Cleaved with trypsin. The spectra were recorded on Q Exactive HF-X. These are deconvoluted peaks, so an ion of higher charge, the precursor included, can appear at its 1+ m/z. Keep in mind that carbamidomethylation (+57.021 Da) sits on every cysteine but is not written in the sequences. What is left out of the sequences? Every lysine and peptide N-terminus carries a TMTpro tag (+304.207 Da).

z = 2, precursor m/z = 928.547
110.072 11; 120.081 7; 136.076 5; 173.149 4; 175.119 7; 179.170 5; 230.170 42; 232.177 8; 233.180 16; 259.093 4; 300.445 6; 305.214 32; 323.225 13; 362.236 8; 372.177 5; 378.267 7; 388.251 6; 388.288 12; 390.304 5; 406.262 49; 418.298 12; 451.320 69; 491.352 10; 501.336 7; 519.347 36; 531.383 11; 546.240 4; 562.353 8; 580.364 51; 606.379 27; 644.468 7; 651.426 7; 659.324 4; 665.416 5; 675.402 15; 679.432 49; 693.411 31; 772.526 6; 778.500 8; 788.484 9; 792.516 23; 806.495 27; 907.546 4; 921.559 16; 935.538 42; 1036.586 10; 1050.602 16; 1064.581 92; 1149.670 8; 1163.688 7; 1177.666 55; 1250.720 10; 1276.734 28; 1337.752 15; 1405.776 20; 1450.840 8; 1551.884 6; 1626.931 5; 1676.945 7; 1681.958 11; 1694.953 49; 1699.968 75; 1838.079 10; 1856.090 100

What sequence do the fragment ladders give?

Taking the precursor at m/z 928.547 with its charge of 2+, we get a neutral mass of 1855.079 Da.

We read the y series from the C-terminus, starting from water plus a proton (19.018):
y1 451.320: +432.302 = K(+304.21)
y2 580.364: +129.044 = E
y3 679.432: +99.068 = V
y4 792.516: +113.084 = L/I
y5 921.559: +129.043 = E
y6 1050.602: +129.043 = E
y7 1163.688: +113.086 = L/I
y8 1250.720: +87.032 = S
y9 1337.752: +87.032 = S
y10 1450.840: +113.088 = L/I
Last y -> MH+ (whole peptide): 405.25 = T with the terminal +304.21

Take a proton (1.007) as the start and read the b series from the N-terminus:
b1 406.262: +405.255 = T with the terminal +304.21
b2 519.347: +113.085 = L/I
b3 606.379: +87.032 = S
b4 693.411: +87.032 = S
b5 806.495: +113.084 = L/I
b6 935.538: +129.043 = E
b7 1064.581: +129.043 = E
b8 1177.666: +113.085 = L/I
b9 1276.734: +99.068 = V
b10 1405.776: +129.042 = E
Gap between the last b ion and the whole peptide (MH+, less water): 432.30 = K(+304.21)

The matching peptide is TISSLEEIVEK; 1855.080 Da is its calculated mass. These steps cannot tell L from I.

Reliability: 0.99
Assigned peaks: 1856.090 parent, 1064.581 b7, 451.320 y1, 1177.666 b8, 580.364 y2, 406.262 b1, 679.432 y3, 935.538 b6, 519.347 b2, 305.214 whole tag, 693.411 b4, 1276.734 b9, 606.379 b3, 806.495 b5, 792.516 y4, 1405.776 b10, 921.559 y5, 1050.602 y6, 1337.752 y9, 675.402 b4-H2O, 491.352 a2, 1250.720 y8, 1036.586 a7, 788.484 b5-H2O, 1149.670 a8, 562.353 y2-H2O, 1450.840 y10, 778.500 a5, 378.267 a1, 1163.688 y7, 501.336 b2-H2O, 665.416 a4, 372.177 LEE internal, 259.093 EE internal, 907.546 a6